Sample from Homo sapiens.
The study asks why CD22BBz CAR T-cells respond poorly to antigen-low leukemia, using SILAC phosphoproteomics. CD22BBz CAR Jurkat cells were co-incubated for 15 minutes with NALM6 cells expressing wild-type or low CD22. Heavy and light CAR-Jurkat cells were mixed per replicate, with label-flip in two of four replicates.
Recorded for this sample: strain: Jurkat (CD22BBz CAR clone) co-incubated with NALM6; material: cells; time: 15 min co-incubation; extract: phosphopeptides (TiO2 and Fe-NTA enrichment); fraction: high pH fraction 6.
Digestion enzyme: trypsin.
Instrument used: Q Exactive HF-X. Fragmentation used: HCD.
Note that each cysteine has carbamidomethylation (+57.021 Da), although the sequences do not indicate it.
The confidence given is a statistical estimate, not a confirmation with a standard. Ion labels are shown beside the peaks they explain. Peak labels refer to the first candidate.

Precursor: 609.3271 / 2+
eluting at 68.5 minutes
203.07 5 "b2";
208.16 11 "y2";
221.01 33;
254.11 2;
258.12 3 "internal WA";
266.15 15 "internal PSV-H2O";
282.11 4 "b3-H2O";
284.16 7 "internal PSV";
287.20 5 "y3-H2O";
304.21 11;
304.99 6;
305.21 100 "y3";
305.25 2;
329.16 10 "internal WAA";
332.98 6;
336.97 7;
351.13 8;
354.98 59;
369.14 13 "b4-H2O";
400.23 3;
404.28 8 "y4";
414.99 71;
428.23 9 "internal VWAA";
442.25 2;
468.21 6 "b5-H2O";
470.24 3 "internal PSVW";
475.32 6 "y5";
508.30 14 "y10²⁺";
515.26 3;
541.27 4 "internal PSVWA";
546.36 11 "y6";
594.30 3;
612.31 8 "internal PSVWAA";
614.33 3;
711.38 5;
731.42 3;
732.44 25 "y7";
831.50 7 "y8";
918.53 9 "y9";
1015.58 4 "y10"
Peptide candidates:
1) DSPSVWAAVPGK[+4.0251] (confidence 99%)
Mods: a SILAC label on K12
Monoisotopic mass: 1216.6390 Da
Mass error: +0.5 ppm
Cleavages seen: 9 of 11
From protein: Profilin-1 (PFN1, P07737)
Location: 27-38
Species: Homo sapiens
Measured neutral mass: 1216.640 Da